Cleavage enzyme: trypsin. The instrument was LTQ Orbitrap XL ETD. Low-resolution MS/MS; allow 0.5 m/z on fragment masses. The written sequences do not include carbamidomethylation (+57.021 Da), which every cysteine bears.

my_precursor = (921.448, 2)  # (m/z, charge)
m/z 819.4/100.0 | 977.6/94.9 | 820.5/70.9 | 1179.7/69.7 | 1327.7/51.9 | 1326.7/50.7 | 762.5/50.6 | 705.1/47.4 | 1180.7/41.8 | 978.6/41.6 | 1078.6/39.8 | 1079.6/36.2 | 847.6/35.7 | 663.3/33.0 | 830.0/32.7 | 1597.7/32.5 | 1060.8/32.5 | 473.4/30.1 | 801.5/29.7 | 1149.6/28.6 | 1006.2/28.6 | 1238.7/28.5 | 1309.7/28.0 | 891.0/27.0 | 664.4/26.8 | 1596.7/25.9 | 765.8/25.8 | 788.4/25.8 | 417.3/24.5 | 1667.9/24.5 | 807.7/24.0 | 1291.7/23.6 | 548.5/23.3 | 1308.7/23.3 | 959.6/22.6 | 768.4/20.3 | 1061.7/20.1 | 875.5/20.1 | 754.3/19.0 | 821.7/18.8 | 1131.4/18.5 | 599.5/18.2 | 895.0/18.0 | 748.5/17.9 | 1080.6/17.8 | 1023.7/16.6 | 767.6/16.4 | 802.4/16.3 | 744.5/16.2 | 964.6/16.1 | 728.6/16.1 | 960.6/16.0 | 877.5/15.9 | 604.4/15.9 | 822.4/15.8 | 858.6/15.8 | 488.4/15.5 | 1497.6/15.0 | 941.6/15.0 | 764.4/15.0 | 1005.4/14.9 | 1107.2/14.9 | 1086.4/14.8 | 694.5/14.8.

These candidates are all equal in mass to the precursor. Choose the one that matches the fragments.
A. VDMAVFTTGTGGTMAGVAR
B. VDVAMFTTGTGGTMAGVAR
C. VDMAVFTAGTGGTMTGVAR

Answer: A, VDMAVFTTGTGGTMAGVAR. Tally of matched b and y ions: 19 for A, 17 for B and 11 for C.

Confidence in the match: very high, 99%
Fragment annotation:
417.3,b4
473.4,y5
604.4,y6
663.3,b6
744.5,y8-H2O
762.5,y8
764.4,b7
819.4,y9
847.6,b8-H2O
977.6,y11
978.6,y11 iso1
1023.7,b10
1078.6,y12
1080.6,b11
1179.7,y13
1180.7,y13 iso1
1238.7,b13
1309.7,y14-NH3
1326.7,y14
1327.7,y14 iso1
1667.9,b18